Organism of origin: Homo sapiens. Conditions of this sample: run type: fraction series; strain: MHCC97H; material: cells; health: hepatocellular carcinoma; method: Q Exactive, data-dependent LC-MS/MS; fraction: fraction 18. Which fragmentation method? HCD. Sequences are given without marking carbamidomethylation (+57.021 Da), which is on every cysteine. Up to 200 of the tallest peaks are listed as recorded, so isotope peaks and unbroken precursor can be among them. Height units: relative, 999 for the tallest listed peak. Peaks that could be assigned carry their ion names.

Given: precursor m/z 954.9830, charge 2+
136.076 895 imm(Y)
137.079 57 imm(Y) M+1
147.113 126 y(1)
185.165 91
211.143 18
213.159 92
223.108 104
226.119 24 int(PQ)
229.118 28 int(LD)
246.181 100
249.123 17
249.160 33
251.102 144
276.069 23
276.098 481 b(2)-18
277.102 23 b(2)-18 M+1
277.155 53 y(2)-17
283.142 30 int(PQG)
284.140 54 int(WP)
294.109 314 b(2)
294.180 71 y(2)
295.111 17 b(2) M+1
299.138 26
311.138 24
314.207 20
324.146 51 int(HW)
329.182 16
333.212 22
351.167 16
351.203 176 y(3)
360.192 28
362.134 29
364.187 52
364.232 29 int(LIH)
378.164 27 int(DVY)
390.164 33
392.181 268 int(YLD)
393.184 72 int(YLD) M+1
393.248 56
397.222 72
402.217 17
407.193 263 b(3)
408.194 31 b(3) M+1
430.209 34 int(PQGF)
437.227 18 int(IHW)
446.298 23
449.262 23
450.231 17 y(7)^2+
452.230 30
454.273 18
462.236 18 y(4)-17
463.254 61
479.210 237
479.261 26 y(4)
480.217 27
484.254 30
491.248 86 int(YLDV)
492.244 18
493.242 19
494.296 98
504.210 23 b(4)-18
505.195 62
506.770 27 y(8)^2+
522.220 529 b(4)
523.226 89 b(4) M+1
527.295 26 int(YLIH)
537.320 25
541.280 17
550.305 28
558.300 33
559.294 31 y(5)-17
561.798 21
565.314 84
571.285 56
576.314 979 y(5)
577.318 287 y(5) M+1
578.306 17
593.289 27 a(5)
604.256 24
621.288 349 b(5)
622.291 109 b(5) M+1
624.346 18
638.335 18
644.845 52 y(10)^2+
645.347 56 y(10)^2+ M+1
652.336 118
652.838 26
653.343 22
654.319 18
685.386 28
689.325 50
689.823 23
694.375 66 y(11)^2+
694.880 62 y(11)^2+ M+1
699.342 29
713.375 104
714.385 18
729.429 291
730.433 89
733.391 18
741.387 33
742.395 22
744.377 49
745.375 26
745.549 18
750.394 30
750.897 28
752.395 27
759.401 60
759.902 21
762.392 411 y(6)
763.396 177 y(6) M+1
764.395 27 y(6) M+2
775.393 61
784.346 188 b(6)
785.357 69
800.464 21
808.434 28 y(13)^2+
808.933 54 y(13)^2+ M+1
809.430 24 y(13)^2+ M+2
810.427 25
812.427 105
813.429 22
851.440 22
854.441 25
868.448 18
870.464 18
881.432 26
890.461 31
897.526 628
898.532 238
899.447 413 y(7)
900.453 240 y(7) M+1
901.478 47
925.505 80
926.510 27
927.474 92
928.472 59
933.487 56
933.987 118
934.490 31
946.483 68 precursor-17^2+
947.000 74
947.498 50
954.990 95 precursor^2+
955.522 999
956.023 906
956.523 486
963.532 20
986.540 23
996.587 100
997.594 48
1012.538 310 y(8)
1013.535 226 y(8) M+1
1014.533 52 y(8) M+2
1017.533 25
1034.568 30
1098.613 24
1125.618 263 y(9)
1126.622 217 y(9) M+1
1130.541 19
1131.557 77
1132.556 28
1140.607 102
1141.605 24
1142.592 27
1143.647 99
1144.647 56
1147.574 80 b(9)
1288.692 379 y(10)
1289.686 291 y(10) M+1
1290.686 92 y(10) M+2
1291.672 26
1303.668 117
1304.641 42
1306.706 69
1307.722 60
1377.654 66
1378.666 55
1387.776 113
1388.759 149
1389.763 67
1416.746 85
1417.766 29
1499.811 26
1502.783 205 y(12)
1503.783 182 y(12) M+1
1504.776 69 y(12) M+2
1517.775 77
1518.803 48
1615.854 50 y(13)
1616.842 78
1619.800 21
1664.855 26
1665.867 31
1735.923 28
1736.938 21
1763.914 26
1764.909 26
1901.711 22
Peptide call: [Carbamyl]-SYLDVYLIHWPQGFK (almost certain, 99%)
PTMs: carbamylation on the N-terminus
Monoisotopic mass: 1907.9570 Da
Precursor error: -2.9 ppm
Precursor neutral mass: 1907.951 Da